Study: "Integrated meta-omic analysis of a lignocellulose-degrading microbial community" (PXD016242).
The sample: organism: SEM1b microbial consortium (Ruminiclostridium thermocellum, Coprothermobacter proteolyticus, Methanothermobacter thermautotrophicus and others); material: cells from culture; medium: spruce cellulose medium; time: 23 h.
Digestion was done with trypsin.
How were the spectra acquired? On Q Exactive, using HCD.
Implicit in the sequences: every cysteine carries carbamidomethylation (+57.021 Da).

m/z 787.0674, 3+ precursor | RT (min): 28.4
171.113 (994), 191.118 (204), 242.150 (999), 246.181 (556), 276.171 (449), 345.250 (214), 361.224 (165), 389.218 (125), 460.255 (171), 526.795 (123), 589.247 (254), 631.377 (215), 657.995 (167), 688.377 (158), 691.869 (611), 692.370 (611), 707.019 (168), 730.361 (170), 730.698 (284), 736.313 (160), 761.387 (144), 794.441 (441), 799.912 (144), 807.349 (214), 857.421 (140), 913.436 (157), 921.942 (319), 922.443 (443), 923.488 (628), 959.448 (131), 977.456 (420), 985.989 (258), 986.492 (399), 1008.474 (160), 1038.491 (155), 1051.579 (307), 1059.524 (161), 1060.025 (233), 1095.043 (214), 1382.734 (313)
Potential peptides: {"AVAFKEDSEPSFKEYSAQVVK": "99%"}
Mods: none; Precursor error: +2.6 ppm; Share of listed intensity explained: 86%; Bond coverage: 13 of 20; Species: Coprothermobacter proteolyticus; Residues the ladder does not order: A1-V2, S8-E9, P10-F12, S16-Q18, V20-K21
Peak annotations:
246.181,y2+
345.250,y3+
631.377,y6+
794.441,y7+
923.488,y8+
1051.579,y9+
1382.734,y12+
691.869,y12++
799.912,y14++
857.421,y15++
921.942,y16++
985.989,y17++
1059.524,y18++
1095.043,y19++
730.361,y19+++
171.113,b2+
242.150,b3+
389.218,b4+
761.387,b7+
977.456,b9+
913.436,y16-NH3++
959.448,b9-H2O+
361.224,a4+
276.171,internal FK
460.255,internal PSFK
692.370,y12++ 13C
730.698,y19+++ 13C
922.443,y16++ 13C
986.492,y17++ 13C
1060.025,y18++ 13C